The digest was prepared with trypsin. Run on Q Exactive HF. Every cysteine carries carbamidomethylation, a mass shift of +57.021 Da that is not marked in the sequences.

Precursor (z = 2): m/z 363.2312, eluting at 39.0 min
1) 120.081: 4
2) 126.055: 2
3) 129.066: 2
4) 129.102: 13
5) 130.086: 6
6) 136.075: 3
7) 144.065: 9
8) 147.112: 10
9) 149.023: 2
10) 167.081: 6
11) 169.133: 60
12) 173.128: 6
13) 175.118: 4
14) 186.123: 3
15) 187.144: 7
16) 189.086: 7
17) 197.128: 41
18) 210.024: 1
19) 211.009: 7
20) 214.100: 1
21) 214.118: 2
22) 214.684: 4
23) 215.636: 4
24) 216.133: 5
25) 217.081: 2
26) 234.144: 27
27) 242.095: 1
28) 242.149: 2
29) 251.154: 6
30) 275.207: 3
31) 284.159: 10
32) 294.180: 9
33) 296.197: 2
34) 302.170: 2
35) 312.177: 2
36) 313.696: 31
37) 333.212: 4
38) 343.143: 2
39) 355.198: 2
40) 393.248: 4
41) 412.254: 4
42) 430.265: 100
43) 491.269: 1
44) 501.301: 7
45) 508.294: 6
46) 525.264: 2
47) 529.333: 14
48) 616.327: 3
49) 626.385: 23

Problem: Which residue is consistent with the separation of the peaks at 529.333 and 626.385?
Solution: Difference 97.052, in line with proline (P) (residue mass 97.053).

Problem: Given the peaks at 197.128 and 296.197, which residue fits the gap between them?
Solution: The gap is 99.069, which matches valine (V), residue mass 99.068.

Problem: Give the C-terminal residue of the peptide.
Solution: Residue: lysine (K).

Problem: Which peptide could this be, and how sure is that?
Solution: VPVPSVK (prob. 95%)

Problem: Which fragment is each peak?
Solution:
* 129.10 = y1-H2O
* 130.09 = y1-NH3
* 147.11 = y1
* 169.13 = a2
* 197.13 = b2
* 215.64 = y4 2+
* 284.16 = internal VPS
* 294.18 = internal PVP
* 296.20 = b3
* 313.70 = y6 2+
* 333.21 = y3
* 393.25 = b4
* 412.25 = y4-H2O
* 430.27 = y4
* 529.33 = y5
* 626.39 = y6

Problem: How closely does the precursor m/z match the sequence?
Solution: Theoretical m/z = 363.2314, thus error = -0.7 ppm.